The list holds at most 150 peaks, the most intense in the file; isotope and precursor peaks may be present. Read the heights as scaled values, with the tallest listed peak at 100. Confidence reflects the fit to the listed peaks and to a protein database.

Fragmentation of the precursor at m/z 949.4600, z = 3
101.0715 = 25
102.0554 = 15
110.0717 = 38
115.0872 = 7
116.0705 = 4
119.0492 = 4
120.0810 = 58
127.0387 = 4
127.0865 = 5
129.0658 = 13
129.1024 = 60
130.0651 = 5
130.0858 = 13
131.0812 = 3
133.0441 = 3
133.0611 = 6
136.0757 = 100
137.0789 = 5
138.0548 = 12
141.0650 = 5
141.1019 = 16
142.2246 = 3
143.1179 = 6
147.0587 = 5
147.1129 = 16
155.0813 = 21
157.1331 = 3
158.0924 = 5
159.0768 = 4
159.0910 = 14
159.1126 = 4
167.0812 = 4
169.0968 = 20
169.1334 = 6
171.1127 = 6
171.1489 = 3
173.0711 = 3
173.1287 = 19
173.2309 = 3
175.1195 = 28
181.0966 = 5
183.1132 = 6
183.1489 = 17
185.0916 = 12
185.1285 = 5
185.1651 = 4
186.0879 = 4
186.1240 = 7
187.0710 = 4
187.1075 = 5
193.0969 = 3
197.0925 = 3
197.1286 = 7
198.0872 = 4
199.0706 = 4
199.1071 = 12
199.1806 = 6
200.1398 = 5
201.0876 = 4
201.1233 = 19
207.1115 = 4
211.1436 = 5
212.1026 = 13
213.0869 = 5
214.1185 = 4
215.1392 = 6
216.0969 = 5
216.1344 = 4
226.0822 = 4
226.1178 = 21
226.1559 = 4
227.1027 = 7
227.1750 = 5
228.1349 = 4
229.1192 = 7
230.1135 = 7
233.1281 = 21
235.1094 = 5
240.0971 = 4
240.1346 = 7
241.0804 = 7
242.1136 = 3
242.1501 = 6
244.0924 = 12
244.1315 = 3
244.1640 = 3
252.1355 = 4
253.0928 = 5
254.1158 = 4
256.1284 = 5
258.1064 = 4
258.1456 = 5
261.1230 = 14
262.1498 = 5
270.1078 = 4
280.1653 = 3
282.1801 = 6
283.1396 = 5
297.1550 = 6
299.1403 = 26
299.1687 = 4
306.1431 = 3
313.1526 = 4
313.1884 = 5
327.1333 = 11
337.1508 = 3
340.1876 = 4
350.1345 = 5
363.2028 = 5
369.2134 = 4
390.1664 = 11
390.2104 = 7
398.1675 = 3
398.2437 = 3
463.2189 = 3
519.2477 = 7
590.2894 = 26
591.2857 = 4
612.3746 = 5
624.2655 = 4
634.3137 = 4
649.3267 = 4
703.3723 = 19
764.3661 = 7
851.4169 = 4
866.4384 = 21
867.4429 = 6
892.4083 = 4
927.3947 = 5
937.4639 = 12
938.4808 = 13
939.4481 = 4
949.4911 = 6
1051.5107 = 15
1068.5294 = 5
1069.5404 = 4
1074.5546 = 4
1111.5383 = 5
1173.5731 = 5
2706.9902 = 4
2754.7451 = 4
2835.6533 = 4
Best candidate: YYADIAKLPAISDQDMNAYLAEQSR
Chance of being right: 0.90
Competing matches: none
Chemical formula: C125H192N32O42S | Monoisotopic mass: 2845.3593 Da | Precursor mass error: -0.4 ppm | Protein match: Plexin-A2 (PLXNA2, O75051) | Taxon: Homo sapiens | Measured neutral mass: 2845.358 Da
Peak labels: imm Q at 101.0715 | imm E at 102.0554 | imm Y at 136.0757 | imm Y iso1 at 137.0789 | y1-NH3 at 158.0924 | y1 at 175.1195 | y2 at 262.1498 | internal-LPA at 282.1801 | a2 at 299.1403 | b2 at 327.1333 | internal-YAD at 350.1345 | internal-PAIS at 369.2134 | y3 at 390.2104 | b3 at 398.1675 | internal-YADI at 463.2189 | y4 at 519.2477 | y5 at 590.2894 | y6 at 703.3723 | y7 at 866.4384 | y7 iso1 at 867.4429 | y8 at 937.4639 | b8 at 938.4808 | y9 at 1051.5107

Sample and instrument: Taxon: Homo sapiens. Cells stimulated with interleukin 1-beta, fractionated into cytoplasmic fraction; proteins digested for bottom-up data-dependent LC-MS/MS on a Q Exactive Orbitrap; MaxQuant label-free quantification. Protein cleavage by trypsin. Method used for fragmentation: HCD.